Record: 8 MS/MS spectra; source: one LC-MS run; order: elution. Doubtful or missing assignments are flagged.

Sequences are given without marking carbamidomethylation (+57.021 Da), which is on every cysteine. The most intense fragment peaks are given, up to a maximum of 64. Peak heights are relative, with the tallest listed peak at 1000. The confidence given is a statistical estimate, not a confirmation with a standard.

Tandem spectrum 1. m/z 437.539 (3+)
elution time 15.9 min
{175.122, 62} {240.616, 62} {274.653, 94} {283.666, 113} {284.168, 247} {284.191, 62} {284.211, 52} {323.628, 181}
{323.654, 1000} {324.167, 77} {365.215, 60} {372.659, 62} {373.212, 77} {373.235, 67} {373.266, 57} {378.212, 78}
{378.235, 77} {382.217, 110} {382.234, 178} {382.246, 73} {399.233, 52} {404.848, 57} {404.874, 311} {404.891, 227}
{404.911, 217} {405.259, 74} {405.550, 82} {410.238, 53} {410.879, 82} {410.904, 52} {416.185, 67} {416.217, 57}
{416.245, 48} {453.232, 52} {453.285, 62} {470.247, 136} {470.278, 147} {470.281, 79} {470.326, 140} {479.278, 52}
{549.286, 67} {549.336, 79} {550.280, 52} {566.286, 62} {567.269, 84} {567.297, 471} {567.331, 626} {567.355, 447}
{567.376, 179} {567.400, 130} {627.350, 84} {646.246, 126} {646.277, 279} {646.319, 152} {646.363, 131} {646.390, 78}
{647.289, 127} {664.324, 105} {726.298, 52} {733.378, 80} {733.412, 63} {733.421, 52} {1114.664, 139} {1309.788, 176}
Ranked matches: no confident match

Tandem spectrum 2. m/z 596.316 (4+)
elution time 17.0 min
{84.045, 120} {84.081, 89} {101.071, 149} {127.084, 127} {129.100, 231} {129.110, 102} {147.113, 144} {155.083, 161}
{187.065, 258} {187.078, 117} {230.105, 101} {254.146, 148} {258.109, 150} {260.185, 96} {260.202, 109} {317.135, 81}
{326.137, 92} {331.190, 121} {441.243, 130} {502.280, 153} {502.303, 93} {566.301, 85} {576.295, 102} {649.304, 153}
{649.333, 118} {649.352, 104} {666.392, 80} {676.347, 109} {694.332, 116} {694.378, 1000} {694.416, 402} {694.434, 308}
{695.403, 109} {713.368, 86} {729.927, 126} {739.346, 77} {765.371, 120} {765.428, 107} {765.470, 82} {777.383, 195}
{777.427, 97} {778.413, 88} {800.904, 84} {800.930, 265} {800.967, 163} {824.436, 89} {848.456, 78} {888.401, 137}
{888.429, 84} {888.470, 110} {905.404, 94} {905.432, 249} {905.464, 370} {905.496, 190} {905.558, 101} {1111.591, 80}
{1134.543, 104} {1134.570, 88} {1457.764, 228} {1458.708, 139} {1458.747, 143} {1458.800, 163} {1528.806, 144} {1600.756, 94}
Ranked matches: {"GPVKPTGGPGGGGTQTQQQM[Oxidation]NQLK": 0.99}
Peak identities: 84.045 -> immonium Q-NH3 | 84.081 -> immonium K-NH3 | 101.071 -> immonium Q | 127.084 -> a2 | 129.100 -> y1-H2O | 147.113 -> y1 | 155.083 -> b2 | 254.146 -> b3 | 260.202 -> y2 | 502.303 -> y4 | 649.333 -> y5 | 666.392 -> a8 | 694.378 -> b8 | 739.346 -> b17++ | 777.383 -> y6 | 848.456 -> b10 | 888.429 -> y7-NH3 | 888.470 -> b11-NH3 | 905.464 -> y7 | 905.496 -> b11 | 1134.570 -> y9

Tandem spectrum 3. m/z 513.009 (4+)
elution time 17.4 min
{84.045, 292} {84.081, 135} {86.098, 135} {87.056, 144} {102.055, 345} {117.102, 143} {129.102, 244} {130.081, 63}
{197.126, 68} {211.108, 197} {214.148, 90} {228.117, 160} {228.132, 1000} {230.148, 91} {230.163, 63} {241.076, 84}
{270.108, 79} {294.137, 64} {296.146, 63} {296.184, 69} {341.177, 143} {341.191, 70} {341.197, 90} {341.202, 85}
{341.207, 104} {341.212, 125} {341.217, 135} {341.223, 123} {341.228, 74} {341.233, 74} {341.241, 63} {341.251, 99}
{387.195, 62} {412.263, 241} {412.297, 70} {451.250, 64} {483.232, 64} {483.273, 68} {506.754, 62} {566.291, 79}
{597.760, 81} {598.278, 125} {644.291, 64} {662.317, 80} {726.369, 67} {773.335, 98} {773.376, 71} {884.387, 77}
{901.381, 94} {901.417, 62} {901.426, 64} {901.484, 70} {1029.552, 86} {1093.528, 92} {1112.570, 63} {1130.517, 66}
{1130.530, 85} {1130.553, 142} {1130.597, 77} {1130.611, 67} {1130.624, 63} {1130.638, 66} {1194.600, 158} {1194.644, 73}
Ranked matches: {"VQIAANEETQEREEQM[Oxidation]K": 0.99}
Peak identities: 84.045 -> immonium E-H2O | 84.081 -> immonium K-NH3 | 86.098 -> immonium L/I | 87.056 -> immonium N | 102.055 -> immonium E | 129.102 -> y1-H2O | 130.081 -> y1-NH3 | 211.108 -> b2-NH3 | 228.132 -> b2 | 230.148 -> y2-CH4SO | 294.137 -> y2 | 341.217 -> b3 | 412.263 -> b4 | 483.232 -> y7++ | 597.760 -> y9++ | 662.317 -> y10++ | 726.369 -> b7 | 901.426 -> y7-CH4SO | 1093.528 -> y8 | 1130.530 -> y9-CH4SO

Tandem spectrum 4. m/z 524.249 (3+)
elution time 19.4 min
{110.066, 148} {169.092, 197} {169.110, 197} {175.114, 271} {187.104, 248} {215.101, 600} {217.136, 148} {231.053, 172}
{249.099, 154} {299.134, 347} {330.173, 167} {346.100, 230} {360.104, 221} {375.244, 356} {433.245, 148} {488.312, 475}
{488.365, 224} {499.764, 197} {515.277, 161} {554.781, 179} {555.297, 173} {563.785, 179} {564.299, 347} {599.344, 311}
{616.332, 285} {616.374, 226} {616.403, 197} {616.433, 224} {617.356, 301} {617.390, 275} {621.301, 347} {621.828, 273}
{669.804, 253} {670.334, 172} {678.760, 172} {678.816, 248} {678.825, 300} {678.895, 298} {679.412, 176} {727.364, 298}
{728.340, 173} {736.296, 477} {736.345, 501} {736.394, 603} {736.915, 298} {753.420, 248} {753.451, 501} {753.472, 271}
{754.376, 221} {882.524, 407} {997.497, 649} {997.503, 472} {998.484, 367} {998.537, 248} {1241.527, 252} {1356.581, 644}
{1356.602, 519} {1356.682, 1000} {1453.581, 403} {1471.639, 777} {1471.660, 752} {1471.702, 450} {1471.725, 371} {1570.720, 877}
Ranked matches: {"VDDVHSEADDLEAR": 0.90}
Peak identities: 175.114 -> y1 | 187.104 -> a2 | 215.101 -> b2 | 621.301 -> y11++ | 669.804 -> y12-H2O++ | 678.816 -> y12++ | 736.296 -> y13++ | 1241.527 -> y11 | 1356.602 -> y12 | 1453.581 -> y13-H2O | 1471.639 -> y13

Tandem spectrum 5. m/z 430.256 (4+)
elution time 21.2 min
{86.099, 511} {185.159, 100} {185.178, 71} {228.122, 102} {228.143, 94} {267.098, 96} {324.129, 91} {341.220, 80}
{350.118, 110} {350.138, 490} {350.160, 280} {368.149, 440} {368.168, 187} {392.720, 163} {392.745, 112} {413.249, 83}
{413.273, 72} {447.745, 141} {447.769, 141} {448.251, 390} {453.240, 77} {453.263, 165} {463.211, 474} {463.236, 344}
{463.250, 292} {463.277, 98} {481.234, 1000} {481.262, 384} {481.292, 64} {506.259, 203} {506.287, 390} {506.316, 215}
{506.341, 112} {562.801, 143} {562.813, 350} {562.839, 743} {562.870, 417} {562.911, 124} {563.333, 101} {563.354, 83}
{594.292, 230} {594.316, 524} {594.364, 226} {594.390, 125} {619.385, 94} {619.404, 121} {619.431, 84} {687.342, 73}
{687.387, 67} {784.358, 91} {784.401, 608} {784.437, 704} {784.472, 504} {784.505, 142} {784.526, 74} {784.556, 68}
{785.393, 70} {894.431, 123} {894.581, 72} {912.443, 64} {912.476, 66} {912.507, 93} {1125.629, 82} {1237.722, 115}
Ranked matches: {"VKRPLLDPRFEGYK": 0.60}
Peak identities: 86.099 -> immonium L/I | 350.160 -> y3-NH3 | 506.259 -> y8++ | 562.801 -> y9++ | 594.390 -> b5

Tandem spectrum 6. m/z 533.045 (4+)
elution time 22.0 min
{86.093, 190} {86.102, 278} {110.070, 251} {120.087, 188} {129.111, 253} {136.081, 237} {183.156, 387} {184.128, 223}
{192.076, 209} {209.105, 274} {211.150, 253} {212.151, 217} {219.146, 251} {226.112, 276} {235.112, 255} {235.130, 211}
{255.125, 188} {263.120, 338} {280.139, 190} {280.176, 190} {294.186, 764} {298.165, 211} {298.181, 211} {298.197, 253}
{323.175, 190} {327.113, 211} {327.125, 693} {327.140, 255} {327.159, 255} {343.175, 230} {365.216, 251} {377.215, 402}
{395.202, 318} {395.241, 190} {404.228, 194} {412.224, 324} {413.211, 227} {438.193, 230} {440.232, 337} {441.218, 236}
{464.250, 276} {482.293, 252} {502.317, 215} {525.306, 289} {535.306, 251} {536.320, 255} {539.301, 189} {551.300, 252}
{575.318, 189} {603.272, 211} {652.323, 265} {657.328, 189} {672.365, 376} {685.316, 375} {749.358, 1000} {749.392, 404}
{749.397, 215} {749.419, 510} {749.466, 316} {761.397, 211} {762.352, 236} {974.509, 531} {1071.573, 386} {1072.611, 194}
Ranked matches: {"AHPPVTSAPLSPPQPNDLYK": 0.90}
Peak identities: 110.070 -> immonium H | 209.105 -> b2 | 652.323 -> y5 | 672.365 -> b7-H2O | 749.392 -> y6 | 761.397 -> b8 | 974.509 -> y8 | 1071.573 -> y9

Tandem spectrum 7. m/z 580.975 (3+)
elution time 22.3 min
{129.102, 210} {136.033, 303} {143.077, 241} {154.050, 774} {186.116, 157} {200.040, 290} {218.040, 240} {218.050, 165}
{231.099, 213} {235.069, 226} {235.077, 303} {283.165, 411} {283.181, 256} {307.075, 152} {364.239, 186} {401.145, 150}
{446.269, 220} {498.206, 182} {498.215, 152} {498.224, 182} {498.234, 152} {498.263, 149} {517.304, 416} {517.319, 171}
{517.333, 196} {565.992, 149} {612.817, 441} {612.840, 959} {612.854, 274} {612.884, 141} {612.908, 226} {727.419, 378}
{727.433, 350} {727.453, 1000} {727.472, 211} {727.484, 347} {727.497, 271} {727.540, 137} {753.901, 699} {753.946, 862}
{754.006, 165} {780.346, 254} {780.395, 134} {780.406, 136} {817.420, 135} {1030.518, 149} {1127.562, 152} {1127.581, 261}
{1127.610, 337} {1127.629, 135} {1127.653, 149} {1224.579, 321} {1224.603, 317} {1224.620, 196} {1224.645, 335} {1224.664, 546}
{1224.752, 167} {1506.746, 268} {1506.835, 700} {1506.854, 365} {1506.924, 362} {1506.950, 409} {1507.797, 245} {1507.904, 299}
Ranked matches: {"SM[Oxidation]PGKPPGMDPLASALR": 0.45, "SM[Oxidation]PGKPPGMDPIASALR": 0.45}
The sequence fits with Ile and with Leu.
Peak identities (best match): 235.077 -> b2 | 283.181 -> internal PGK | 364.239 -> y7++ | 401.145 -> internal PGMD | 446.269 -> y4 | 498.206 -> internal PPGMD | 517.304 -> y5 | 612.817 -> y12++ | 727.453 -> y7 | 753.901 -> y15++ | 1030.518 -> y10 | 1127.581 -> y11 | 1224.579 -> b12 | 1224.645 -> y12 | 1506.835 -> y15

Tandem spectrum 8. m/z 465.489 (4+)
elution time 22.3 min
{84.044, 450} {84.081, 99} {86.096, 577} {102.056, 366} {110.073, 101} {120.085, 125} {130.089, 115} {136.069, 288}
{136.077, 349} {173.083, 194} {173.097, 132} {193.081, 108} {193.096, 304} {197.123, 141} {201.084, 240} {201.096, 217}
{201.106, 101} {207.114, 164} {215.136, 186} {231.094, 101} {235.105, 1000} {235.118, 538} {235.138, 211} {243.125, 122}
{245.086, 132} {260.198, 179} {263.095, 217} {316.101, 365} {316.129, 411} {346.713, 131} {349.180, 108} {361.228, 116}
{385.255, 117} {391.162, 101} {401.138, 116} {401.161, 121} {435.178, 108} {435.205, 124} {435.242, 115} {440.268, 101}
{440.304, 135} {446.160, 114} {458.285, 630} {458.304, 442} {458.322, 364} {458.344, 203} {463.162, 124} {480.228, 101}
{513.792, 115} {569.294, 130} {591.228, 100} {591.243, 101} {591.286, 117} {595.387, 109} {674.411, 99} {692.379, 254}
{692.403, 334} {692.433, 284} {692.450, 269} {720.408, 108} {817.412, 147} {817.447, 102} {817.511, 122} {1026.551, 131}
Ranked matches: {"AEDFQIEGYNPHPTIK": 0.90}
Peak identities: 84.044 -> immonium E-H2O | 84.081 -> immonium K-NH3 | 86.096 -> immonium L/I | 102.056 -> immonium E | 110.073 -> immonium H | 130.089 -> y1-NH3 | 136.077 -> immonium Y | 173.097 -> a2 | 201.084 -> b2 | 260.198 -> y2 | 316.101 -> b3 | 346.713 -> y6++ | 391.162 -> internal DFQ | 440.304 -> y4-H2O | 458.304 -> y4 | 513.792 -> y9++ | 569.294 -> y10-H2O++ | 591.243 -> b5 | 674.411 -> y6-H2O | 692.403 -> y6 | 1026.551 -> y9

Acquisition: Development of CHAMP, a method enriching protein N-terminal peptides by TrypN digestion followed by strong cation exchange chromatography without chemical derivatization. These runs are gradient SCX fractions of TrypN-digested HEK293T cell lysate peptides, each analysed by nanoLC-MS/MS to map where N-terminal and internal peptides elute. Proteins were digested with trypsin. Instrument of acquisition: Orbitrap Fusion Lumos.